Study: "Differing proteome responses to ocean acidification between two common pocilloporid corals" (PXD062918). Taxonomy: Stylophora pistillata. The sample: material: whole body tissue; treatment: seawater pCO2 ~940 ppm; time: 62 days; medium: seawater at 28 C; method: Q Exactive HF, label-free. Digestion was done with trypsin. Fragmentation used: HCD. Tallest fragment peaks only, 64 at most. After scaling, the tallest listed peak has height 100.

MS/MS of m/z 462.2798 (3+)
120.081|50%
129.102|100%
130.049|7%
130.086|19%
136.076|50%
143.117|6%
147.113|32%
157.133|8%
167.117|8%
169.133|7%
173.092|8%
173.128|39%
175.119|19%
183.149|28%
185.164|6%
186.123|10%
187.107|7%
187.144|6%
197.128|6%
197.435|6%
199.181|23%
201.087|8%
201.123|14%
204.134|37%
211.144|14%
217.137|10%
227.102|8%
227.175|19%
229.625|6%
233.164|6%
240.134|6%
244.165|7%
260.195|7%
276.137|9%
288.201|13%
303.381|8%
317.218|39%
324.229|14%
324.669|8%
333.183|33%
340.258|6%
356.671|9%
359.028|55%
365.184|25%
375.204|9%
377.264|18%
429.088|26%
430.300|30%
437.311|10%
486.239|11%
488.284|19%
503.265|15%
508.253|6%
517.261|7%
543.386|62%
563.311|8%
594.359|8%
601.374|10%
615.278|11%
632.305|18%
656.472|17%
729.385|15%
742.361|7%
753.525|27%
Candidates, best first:
#1 M(ox)KVQEPILLLGK, probability 0.99
Formula: C63H113N15O17S | Monoisotopic mass: 1383.8160 Da | Error: +1.2 ppm | Share of listed intensity explained: 47% | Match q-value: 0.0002 | Order not fixed by the main ion series: M1-K2
Fragment assignments: y1-H2O at 129.102; y5 at 543.386; y3 at 317.218; y2 at 204.134; y1 at 147.113; y4 at 430.300; y7 at 753.525; b6^2 at 365.184; y1-NH3 at 130.086; y7^2 at 377.264; b5 at 632.305; y6 at 656.472; b4 at 503.265; internal-PIL at 324.229; b5-NH3 at 615.278; b4-NH3 at 486.239; y2-H2O at 186.123; internal-PILL at 437.311; b6-NH3^2 at 356.671; b3 at 375.204; b2 at 276.137; y2-NH3 at 187.107; internal-ILL at 340.258